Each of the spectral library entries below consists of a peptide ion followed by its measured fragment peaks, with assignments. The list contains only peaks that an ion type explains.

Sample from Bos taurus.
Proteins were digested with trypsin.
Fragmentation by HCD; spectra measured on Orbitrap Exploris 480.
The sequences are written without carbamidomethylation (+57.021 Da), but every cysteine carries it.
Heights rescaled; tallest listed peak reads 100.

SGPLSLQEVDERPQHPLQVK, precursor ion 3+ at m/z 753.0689
> 110.071 100 = H immonium,
> 952.005 89 = y16²⁺,
> 242.113 41 = b3,
> 908.490 35 = y15²⁺,
> 851.947 33 = y14²⁺,
> 129.102 30 = y1-H2O,
> 584.377 26 = y5,
> 616.349 22 = y10²⁺,
> 843.437 19 = y14-NH3²⁺,
> 1008.549 18 = y17²⁺,
> 787.918 17 = y13²⁺,
> 705.051 13 = y18³⁺,
> 943.497 11 = y16-NH3²⁺,
> 147.113 10 = y1,
> 298.176 10 = internal PLS,
> 723.398 10 = y12²⁺,
> 374.240 9 = y3
Probability: 99%

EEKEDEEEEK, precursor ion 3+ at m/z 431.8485
> 129.102 100 = y1-H2O,
> 147.113 73 = y1,
> 130.086 32 = y1-NH3,
> 387.187 19 = b3,
> 258.144 18 = y2-H2O,
> 613.246 17 = b5-H2O,
> 498.219 14 = b4-H2O,
> 241.082 11 = b2-H2O,
> 516.230 11 = b4,
> 276.155 11 = y2,
> 534.240 9 = y4,
> 231.097 7 = a2,
> 369.176 6 = b3-H2O
Probability: 99%

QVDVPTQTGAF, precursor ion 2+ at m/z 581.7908
> 120.081 100 = F immonium,
> 166.086 80 = y1,
> 442.230 24 = b4,
> 424.219 22 = b4-H2O,
> 343.161 21 = b3,
> 200.139 20 = a2,
> 230.113 20 = internal TGA,
> 237.123 20 = y2,
> 327.166 16 = internal PTQ,
> 309.156 15 = internal PTQ-H2O,
> 326.134 14 = b3-NH3,
> 622.320 13 = b6-H2O,
> 228.134 12 = b2,
> 212.103 11 = internal TGA-H2O,
> 325.151 11 = b3-H2O
Probability: 99%

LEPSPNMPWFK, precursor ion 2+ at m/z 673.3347
> 919.450 100 = y7,
> 129.102 90 = y1-H2O,
> 120.081 84 = F immonium,
> 215.139 79 = a2,
> 577.313 75 = y4,
> 460.228 71 = y7²⁺,
> 147.113 47 = y1,
> 1103.537 43 = y9,
> 243.133 39 = b2,
> 1006.481 29 = y8,
> 130.086 25 = y1-NH3,
> 822.397 24 = y6,
> 708.358 20 = y5
Probability: 99%